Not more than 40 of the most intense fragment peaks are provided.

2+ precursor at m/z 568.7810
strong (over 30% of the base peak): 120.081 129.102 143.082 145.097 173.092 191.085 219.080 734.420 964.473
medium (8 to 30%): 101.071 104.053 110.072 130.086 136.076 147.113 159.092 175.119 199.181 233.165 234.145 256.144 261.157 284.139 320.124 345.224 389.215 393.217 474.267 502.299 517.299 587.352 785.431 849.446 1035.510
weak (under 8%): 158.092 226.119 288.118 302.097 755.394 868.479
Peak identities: 175.119 is y1, 345.224 is y3, 474.267 is y4, 587.352 is y5, 734.420 is y6, 849.446 is y7, 964.473 is y8, 1035.510 is y9, 173.092 is b2, 288.118 is b3, 158.092 is y1-NH3, 145.097 is a2, 233.165 is int(FI-CO), 261.157 is int(FI), 302.097 is int(ADD), 120.081 is imm F
Proposed peptides:
- TADDFIEGLR | very strong, 99%
Molecular formula: C49H77N13O18
Calculated mass: 1135.5510 Da
Mass error: -3.1 ppm
Explained intensity: 56%
Bond coverage: 8 of 9
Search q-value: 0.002
From protein: Myosin-2 essential light chain (Mlc-c, P54357)
Precursor neutral mass: 1135.547 Da

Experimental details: In terms of species, the sample is from Drosophila melanogaster. The sample was digested using trypsin. The instrument in this experiment was Q Exactive HF; ions were fragmented by HCD.